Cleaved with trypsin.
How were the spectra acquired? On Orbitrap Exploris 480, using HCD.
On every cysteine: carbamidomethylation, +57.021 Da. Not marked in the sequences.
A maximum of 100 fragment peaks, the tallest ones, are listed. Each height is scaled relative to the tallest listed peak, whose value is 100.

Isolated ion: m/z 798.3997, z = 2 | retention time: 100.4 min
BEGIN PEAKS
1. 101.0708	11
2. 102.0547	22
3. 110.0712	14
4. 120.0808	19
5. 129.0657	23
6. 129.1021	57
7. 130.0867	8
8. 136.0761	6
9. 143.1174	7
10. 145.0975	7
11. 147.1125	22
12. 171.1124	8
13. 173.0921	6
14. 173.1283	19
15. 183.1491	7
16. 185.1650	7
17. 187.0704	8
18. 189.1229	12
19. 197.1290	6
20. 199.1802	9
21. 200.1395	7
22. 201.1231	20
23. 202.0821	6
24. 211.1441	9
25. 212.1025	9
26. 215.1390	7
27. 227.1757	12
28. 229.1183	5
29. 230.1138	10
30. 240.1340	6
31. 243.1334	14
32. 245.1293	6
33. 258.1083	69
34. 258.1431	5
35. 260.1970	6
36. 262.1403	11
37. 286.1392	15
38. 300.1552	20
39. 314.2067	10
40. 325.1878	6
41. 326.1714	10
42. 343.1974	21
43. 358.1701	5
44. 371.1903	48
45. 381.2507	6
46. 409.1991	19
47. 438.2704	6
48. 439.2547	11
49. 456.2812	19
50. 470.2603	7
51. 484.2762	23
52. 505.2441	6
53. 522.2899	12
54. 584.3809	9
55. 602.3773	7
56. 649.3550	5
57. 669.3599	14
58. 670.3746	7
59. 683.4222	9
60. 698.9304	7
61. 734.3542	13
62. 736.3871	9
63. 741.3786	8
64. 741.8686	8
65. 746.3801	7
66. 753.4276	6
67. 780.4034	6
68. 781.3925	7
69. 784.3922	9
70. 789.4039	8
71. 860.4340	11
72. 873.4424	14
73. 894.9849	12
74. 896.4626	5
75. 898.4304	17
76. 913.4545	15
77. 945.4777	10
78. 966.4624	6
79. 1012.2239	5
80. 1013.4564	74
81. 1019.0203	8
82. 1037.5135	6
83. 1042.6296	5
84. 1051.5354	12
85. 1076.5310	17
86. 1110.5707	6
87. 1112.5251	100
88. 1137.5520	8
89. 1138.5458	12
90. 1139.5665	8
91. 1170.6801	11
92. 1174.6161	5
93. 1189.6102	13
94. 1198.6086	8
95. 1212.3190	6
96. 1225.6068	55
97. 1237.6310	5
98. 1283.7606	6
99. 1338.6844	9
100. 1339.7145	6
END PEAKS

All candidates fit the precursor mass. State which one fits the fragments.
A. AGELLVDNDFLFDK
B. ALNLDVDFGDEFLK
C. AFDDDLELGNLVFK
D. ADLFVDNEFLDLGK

A fits best. The b and y ion matches total 14 for A, 4 for B, 1 for C and 3 for D.

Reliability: almost certain
Peaks accounted for: 101.0708: a2; 102.0547: immonium E; 120.0808: immonium F; 129.0657: b2; 129.1021: y1-H2O; 130.0867: y1-NH3; 147.1125: y1; 187.0704: GE internal; 199.1802: LL-CO internal; 215.1390: EL-CO internal; 227.1757: LL internal; 230.1138: a3; 243.1334: EL internal; 258.1083: b3; 262.1403: y2; 300.1552: GEL internal; 343.1974: a4; 371.1903: b4; 456.2812: a5; 484.2762: b5; 522.2899: y4; 669.3599: y5; 784.3922: y6; 898.4304: y7; 1013.4564: y8; 1112.5251: y9; 1225.6068: y10; 1338.6844: y11